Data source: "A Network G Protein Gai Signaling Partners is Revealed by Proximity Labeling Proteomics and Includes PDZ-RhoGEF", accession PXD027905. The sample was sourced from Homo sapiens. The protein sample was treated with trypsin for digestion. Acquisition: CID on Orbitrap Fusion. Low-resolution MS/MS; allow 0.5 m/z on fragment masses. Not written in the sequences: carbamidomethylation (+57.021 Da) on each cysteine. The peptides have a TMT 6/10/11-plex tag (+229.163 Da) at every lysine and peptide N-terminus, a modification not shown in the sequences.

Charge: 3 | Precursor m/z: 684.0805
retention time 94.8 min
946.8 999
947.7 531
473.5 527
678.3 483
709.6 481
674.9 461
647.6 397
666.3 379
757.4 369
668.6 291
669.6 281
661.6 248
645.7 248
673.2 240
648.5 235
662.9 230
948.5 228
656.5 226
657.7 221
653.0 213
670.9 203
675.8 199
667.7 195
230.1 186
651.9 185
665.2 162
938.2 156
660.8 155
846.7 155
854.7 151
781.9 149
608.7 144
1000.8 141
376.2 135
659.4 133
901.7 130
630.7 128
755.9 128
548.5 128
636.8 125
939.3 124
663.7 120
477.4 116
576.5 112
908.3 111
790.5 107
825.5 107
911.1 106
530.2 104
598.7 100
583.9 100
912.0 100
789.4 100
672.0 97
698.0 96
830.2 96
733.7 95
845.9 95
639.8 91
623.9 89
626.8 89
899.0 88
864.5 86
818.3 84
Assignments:
y1 +K	376.2
y2 +T	477.4
y5(2+) +NFK	548.5
y7(2+) +PT	647.6
y8(2+) +T	698.0
y9(2+) +A	733.7
y10(2+) +N	790.5
b4	656.5
b5 +T	757.4
y11(2+) or b6	854.7
p-H2O(3+)	678.3
Peptide candidates: {"LQNATPTNFKTK": "99%"}
Modified residues: only the fixed ones | Chemical formula: C84[13C]12H159N20[15N]3O25 | Theoretical neutral mass: 2049.2191 Da | Precursor error: +0.3 ppm | Backbone bonds with an ion: 7 of 11 | Species: Homo sapiens | Precursor neutral mass: 2049.220 Da